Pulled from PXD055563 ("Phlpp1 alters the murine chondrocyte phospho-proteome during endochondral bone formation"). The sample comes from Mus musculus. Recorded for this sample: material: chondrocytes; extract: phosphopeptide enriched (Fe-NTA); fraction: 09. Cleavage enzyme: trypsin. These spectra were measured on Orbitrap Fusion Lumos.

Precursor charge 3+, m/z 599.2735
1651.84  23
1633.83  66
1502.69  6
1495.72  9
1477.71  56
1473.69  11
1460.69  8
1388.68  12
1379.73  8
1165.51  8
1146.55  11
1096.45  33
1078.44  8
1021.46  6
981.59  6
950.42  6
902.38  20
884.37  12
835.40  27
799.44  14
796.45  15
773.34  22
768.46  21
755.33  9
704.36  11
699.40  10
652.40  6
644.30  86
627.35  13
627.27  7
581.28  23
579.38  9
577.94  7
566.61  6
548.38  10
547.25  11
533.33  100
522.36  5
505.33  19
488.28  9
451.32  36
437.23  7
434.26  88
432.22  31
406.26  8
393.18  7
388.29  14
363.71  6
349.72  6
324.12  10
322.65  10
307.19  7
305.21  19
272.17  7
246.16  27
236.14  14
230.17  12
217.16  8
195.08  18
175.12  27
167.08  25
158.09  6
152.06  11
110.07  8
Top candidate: (+304.21)-EVPS(+79.97)PEEPDQER
Reliability: 0.99
PTMs: a TMTpro tag on the N-terminus and phosphorylation on S4
Chemical formula: C66[13C]7H116N17[15N]2O31P
Calculated mass: 1794.7998 Da
Error: -0.6 ppm
Share of listed intensity explained: 44%
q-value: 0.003
From protein: Histone-lysine N-methyltransferase ASH1L (Ash1l, Q99MY8)
Residues: 2866-2877
Order taken from the database: P3-P5, Q10-E11
Peak annotations:
mz,ion
175.12,y1
432.22,y3
547.25,y4
644.30,y5
322.65,y5 2+
773.34,y6
902.38,y7
434.26,b1
533.33,b2
158.09,y1-NH3
627.27,y5-NH3
755.33,y6-H2O
884.37,y7-H2O
1165.51,y10-H3PO4
699.40,b4-H3PO4
796.45,b5-H3PO4
406.26,a1
505.33,a2
566.61,parent-H3PO4 3+
305.21,tag ion